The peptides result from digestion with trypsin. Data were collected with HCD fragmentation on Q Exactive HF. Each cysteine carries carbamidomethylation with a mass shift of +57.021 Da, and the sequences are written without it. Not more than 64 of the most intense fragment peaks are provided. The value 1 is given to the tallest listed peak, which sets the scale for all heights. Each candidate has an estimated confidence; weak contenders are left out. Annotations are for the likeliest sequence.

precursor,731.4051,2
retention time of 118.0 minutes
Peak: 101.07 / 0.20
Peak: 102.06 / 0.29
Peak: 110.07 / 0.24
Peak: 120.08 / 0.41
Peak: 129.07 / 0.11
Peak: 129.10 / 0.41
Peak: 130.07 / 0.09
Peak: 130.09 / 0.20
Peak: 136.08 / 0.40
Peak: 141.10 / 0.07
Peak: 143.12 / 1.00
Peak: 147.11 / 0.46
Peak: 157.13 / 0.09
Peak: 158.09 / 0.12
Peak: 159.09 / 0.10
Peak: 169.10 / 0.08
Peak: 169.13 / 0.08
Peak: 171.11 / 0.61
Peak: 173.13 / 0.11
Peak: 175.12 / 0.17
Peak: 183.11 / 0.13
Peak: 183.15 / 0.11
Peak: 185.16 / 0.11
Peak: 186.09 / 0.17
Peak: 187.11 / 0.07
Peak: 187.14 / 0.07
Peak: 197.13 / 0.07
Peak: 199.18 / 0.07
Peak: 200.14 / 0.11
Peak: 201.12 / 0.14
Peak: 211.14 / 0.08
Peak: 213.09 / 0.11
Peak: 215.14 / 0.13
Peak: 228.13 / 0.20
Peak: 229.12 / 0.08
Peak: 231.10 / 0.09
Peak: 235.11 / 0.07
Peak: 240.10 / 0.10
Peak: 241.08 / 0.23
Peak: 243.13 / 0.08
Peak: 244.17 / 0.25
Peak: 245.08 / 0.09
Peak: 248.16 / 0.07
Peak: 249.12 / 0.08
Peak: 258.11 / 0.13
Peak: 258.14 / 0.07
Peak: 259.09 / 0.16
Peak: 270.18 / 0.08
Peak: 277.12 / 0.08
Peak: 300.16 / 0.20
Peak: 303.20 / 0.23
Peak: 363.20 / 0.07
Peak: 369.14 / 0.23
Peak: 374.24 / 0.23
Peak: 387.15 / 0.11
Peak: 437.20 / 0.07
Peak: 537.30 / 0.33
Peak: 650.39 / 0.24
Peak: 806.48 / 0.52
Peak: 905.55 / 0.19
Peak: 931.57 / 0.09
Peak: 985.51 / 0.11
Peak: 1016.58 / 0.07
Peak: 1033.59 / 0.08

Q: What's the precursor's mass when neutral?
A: 1460.796 Da, calculated as (m/z − 1.00728) × 2.

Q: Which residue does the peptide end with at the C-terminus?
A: Lysine [K].

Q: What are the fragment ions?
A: y_1 147.11, y_3 303.20, y_4 374.24, y_5 537.30, y_6 650.39, y_8 806.48, y_9 905.55, b_2 171.11, b_3 300.16, y_1-H2O 129.10, y_1-NH3 130.09, y_10-NH3 1016.58, a_2 143.12, AG internal 129.07, QV-CO internal 200.14, IE-CO internal 215.14, QV internal 228.13, EE-CO internal 231.10, YA internal 235.11, EQ-H2O internal 240.10, EE-H2O internal 241.08, IE internal 243.13, EQ internal 258.11, EE internal 259.09, GVI internal 270.18, EEQ-H2O internal 369.14, EEQ internal 387.15, imm. Q 101.07, imm. E 102.06, imm. Y 136.08

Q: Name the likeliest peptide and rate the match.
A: GIEEQVGVIYAGVK 99%

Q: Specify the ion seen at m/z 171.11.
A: mz=171.11; ion=b_2; description=the first 2 residues (GI), charge 1+

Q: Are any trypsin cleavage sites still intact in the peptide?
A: It has none.

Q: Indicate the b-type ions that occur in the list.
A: b2 and b3.